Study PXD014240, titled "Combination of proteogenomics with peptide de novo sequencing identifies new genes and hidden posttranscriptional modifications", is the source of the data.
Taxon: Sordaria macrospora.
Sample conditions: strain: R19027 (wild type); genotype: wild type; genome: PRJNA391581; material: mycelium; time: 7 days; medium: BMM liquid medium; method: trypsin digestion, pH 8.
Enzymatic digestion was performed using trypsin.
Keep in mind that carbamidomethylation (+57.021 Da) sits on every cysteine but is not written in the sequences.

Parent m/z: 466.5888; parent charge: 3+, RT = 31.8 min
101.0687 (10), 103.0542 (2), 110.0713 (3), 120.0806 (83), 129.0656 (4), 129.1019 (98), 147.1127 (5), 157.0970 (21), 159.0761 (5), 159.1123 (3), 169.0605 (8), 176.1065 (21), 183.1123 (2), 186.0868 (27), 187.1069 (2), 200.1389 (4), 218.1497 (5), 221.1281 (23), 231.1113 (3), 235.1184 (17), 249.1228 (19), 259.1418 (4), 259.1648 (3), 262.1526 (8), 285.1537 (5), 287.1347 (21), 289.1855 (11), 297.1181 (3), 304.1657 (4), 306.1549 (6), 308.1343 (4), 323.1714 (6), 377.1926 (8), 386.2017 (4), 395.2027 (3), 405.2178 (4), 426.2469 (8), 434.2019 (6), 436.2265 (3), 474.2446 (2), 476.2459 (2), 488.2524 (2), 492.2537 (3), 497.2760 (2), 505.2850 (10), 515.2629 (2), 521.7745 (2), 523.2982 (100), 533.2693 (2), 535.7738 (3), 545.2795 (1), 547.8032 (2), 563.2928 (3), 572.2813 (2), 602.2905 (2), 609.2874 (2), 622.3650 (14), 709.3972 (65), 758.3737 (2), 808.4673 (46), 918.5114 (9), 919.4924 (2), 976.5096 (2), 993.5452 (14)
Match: GVFTGQVSVPHAAK
Assignment confidence: very strong, 99%
Other candidates: n/a
Chemical formula: C63H100N18O18
Precursor error: -1.2 ppm
Intensity explained: 86%
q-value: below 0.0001
Taxon: Sordaria macrospora
Precursor neutral mass: 1396.745 Da
Stretches of unproven order: G1-V2, G5-Q6
Labelled peaks:
110.0713: immonium H
120.0806: immonium F
129.1019: a2+
147.1127: y1+
157.0970: b2+
159.0761: int. TG
159.1123: int. VS-CO
186.0868: int. GQ
187.1069: int. VS
200.1389: y2-H2O+
218.1497: y2+
221.1281: int. FT-CO
231.1113: int. FT-H2O
235.1184: int. PH
249.1228: int. FT
262.1526: y5++
285.1537: int. GQV
287.1347: int. TGQ
289.1855: y3+
304.1657: b3+
306.1549: int. PHA
377.1926: int. PHAA
386.2017: int. TGQV
405.2178: b4+
426.2469: y4+
434.2019: int. FTGQ
497.2760: y10++
523.2982: y5+
547.8032: y11++
572.2813: b6-H2O+
622.3650: y6+
709.3972: y7+
808.4673: y8+
918.5114: y9-H2O+
919.4924: y9-NH3+
993.5452: y10+